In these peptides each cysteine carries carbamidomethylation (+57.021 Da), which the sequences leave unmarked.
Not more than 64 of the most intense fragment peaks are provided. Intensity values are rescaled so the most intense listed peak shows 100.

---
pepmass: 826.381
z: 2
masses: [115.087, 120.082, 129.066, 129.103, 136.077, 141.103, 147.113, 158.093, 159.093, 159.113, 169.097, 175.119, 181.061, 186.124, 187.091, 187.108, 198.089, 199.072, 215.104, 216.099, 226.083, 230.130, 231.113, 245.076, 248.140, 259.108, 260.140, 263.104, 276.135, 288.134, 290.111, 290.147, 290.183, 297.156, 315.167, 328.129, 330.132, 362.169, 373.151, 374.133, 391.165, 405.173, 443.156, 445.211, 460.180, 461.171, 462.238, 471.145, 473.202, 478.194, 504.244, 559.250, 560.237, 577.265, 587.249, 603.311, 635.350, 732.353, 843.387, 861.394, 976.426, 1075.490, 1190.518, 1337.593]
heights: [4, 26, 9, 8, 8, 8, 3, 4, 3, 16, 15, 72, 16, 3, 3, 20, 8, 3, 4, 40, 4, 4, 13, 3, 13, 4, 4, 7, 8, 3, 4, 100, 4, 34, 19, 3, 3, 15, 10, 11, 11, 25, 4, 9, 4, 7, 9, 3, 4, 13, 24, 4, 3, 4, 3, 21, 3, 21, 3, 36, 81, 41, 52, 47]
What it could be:
- VSQFDVDEEVVDDR: 90%
Calculated mass: 1650.7373 Da; Matched intensity: 82%; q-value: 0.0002
Matched peaks: 175.119: y1 +R | 290.147: y2 +D | 405.173: y3 +D | 504.244: y4 +V | 603.311: y5 +V | 732.353: y6 +E | 861.394: y7 +E | 976.426: y8 +D | 1075.490: y9 +V | 1190.518: y10 +D | 1337.593: y11 +F | 187.108: b2 +VS | 315.167: b3 +Q | 462.238: b4 +F | 577.265: b5 +D | 158.093: y1-NH3 | 843.387: y7-H2O | 587.249: y10-NH3++ | 169.097: b2-H2O | 297.156: b3-H2O | 445.211: b4-NH3 | 559.250: b5-H2O | 560.237: b5-NH3 | 159.113: a2 | 198.089: internal-SQ-H2O | 215.104: internal-DV | 216.099: internal-SQ | 245.076: internal-DE | 248.140: internal-QF-CO | 263.104: internal-FD | 276.135: internal-QF | 330.132: internal-DVD | 391.165: internal-QFD | 478.194: internal-SQFD | 120.082: immonium F

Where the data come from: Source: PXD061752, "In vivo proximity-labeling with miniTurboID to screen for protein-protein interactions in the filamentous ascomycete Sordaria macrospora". Organism: Sordaria macrospora. The sample: material: mycelium, biotin affinity-enriched proteins; medium: Biomalt maize medium. The proteins had been digested by trypsin. The measurements were made on Q Exactive HF. Multiply charged fragments may be listed at their singly charged m/z, since the data were charge-deconvoluted.